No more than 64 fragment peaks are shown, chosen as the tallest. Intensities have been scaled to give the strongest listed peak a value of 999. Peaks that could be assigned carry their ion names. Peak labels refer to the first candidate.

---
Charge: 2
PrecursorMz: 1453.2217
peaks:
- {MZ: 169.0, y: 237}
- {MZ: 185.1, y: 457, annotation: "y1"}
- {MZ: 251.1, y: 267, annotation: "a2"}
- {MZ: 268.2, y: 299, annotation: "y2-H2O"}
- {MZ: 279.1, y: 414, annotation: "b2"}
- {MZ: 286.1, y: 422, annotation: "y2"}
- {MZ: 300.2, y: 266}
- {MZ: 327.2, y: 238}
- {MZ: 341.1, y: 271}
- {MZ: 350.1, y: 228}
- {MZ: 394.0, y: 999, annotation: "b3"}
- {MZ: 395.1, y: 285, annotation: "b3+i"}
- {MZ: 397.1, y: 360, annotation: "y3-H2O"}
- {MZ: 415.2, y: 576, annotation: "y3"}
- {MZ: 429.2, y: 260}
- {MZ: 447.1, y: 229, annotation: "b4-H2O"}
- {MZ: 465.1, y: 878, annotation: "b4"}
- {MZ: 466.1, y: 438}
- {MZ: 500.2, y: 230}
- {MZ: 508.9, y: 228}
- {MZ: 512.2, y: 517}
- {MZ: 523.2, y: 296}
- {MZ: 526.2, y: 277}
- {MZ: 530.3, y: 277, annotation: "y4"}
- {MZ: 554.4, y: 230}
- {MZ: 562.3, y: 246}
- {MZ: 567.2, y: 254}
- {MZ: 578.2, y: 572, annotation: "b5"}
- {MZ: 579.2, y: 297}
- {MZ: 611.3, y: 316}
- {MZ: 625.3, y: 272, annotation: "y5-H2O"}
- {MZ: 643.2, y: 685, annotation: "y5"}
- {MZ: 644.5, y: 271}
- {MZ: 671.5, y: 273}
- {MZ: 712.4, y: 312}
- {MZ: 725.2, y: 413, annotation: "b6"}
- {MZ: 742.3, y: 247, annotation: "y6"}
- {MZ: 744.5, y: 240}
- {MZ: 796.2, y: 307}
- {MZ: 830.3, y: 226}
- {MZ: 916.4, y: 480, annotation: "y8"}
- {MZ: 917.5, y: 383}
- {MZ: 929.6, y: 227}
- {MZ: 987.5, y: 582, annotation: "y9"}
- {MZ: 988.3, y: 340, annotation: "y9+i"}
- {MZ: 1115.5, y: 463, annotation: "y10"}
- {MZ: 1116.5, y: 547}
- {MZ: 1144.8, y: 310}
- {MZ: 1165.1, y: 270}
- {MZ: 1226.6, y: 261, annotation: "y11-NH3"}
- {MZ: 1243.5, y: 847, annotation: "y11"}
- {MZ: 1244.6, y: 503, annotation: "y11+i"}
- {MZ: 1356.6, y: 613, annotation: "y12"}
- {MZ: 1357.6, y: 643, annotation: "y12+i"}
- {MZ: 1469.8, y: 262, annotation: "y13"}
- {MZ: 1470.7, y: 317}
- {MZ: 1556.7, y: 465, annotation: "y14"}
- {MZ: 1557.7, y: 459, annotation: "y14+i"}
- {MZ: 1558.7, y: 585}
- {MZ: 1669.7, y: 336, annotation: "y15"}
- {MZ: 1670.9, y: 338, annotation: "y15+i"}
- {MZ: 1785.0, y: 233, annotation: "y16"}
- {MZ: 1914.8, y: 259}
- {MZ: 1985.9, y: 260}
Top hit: DYDALFPVAEDISLLQQASSVLDETR(+10.01), firm, 99%
Modifications: a heavy SILAC label on R26 | Chemical formula: C121[13C]6H199N27[15N]4O46 | Monoisotopic mass: 2904.4268 Da | Precursor mass error: +0.7 ppm | Explained intensity: 60% | Bond coverage: 20 of 25 | Protein match: Activating signal cointegrator 1 complex subunit 2 (ASCC2, Q9H1I8) | Observed mass: 2904.429 Da

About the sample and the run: Source species: Homo sapiens. Instrument: Orbitrap Fusion. Fragment tolerance: 0.5 m/z.